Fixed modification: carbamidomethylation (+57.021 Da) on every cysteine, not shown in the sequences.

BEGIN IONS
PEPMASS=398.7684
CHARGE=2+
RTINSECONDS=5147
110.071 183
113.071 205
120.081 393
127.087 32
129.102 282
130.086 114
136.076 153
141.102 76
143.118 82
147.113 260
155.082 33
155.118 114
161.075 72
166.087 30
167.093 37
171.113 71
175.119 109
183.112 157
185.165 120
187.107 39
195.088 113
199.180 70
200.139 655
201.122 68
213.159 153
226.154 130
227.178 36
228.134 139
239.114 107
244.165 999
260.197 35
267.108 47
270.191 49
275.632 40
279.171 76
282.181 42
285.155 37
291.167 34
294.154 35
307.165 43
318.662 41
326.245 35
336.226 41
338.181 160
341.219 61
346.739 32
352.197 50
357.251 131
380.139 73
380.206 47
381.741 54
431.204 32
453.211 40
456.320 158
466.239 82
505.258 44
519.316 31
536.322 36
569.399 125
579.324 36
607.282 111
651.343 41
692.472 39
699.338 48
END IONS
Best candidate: NLIVIPK
ID confidence: 98%
Close rivals: none
Mods: none
Molecular formula: C38H69N9O9
Precursor mass error: +0.5 ppm
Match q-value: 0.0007
Measured neutral mass: 795.522 Da
Stretches of unproven order: N1-L2
Fragment ions: 147.11 -> y1; 244.17 -> y2; 357.25 -> y3; 456.32 -> y4; 569.40 -> y5; 228.13 -> b2; 341.22 -> b3; 129.10 -> y1-H2O; 130.09 -> y1-NH3; 226.15 -> y2-H2O; 200.14 -> a2; 326.25 -> int LIV

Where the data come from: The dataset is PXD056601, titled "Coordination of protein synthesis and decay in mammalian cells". Derived from Mus musculus. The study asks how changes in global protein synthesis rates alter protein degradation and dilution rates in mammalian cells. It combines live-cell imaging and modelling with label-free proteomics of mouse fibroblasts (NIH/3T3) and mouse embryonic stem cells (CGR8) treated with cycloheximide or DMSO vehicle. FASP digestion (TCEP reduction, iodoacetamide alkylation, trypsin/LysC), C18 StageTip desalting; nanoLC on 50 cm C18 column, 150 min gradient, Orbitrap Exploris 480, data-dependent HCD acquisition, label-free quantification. Proteins were digested with trypsin. MS instrument: Orbitrap Exploris 480 | fragmentation: HCD.